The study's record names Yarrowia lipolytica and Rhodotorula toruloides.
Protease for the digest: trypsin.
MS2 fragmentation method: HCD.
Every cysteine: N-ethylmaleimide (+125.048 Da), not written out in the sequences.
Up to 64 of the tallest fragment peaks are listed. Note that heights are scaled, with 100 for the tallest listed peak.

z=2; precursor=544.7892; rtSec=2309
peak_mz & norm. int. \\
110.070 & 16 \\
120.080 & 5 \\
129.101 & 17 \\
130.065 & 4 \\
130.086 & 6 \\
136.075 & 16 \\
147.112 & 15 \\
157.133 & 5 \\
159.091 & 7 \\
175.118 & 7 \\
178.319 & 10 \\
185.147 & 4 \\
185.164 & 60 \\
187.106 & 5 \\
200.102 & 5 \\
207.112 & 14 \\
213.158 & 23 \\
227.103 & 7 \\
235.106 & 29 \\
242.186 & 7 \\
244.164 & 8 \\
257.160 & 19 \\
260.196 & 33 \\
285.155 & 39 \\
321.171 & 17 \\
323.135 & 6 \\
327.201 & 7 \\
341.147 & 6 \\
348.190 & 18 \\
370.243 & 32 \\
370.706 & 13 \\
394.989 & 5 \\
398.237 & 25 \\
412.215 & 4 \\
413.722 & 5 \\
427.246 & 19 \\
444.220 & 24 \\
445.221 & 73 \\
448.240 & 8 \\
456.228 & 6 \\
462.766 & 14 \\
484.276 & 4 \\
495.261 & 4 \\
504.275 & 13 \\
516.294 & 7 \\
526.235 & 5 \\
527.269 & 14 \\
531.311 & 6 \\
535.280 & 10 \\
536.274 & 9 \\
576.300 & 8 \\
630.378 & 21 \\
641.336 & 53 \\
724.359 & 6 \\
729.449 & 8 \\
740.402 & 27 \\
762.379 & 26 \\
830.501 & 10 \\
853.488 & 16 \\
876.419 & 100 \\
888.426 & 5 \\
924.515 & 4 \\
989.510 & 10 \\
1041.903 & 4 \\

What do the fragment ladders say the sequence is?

Precursor m/z 544.7892 at 2+ works out to 1087.564 Da neutral mass.

We read the y series from the C-terminus, starting from water plus a proton (19.018):
y1 147.112: +128.094 = K
y? 448.240: +301.128 = unidentified residues
y? 576.300: +128.060 = Q
y? 762.379: +186.079 = W
y? 876.419: +114.040 = N
y? 989.510: +113.091 = L/I
MH+ - last y ion: 99.06 = V

From the N-terminus, the b series, with one proton (1.007) as its origin:
b2 213.158: +212.151 = a gap that could be L/I + V
b3 327.201: +114.043 = N
b5 641.336: +314.135 = a gap that could be Q + W

What the steps support is VLNWQ<301.128>K; they leave the rest open. L = Leu or Ile.

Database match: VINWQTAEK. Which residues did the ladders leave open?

- TAE: calculated 301.127, observed 301.128
The peptide's calculated mass is 1087.566 Da.

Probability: 99%
Matched peaks: 147.112 y1 | 448.240 y4 | 576.300 y5 | 762.379 y6 | 876.419 y7 | 989.510 y8 | 495.261 y8++ | 213.158 b2 | 327.201 b3 | 641.336 b5 | 129.101 y1-H2O | 130.086 y1-NH3 | 185.164 a2 | 536.274 prec-NH3++ | 159.091 immonium W